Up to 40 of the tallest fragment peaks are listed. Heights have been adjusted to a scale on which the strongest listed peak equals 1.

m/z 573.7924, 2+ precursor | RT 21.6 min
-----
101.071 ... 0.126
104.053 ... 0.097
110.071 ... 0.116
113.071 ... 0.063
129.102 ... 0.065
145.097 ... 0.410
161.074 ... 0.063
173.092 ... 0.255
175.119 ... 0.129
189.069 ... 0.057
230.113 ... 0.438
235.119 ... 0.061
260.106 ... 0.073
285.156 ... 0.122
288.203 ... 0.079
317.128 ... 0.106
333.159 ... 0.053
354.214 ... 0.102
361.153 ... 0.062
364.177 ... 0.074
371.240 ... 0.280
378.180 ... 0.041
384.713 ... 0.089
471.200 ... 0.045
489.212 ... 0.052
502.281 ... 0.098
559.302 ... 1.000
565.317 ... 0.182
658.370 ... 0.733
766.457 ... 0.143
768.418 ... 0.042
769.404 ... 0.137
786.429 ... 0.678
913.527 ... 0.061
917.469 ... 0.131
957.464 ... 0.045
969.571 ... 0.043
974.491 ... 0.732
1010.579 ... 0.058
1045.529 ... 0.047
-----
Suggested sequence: TAGMQVGMPVR
Conf.: 0.99
Calculated mass: 1145.5685 Da | Bond coverage: 9 of 10 | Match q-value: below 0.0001 | Protein match: Uncharacterized protein (Amuc_0299, B2UMT5) | Protein's organism: Akkermansia muciniphila | Residues whose order the peaks leave open: P9-V10
Fragment ions:
  175.119 y1
  371.240 y3
  502.281 y4
  559.302 y5
  658.370 y6
  786.429 y7
  917.469 y8
  974.491 y9
  1045.529 y10
  173.092 b2
  230.113 b3
  361.153 b4
  489.212 b5
  354.214 y3-NH3
  769.404 y7-NH3
  957.464 y9-NH3
  471.200 b5-H2O
  145.097 a2
  333.159 a4
  161.074 int GM-CO
  189.069 int GM
  260.106 int MQ
  285.156 int QVG
  317.128 int GMQ
  101.071 immonium Q
  104.053 immonium M

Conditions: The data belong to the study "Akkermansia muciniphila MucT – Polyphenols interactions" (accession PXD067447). The biological material was derived from Akkermansia muciniphila ATCC BAA-835. Conditions of this sample: strain: MucT (ATCC BAA-835); material: cells; medium: basal medium; treatment: vehicle control; time: 21 h. Digestion: trypsin. The measurements used Orbitrap Exploris 480 as the mass spectrometer and HCD for fragmentation.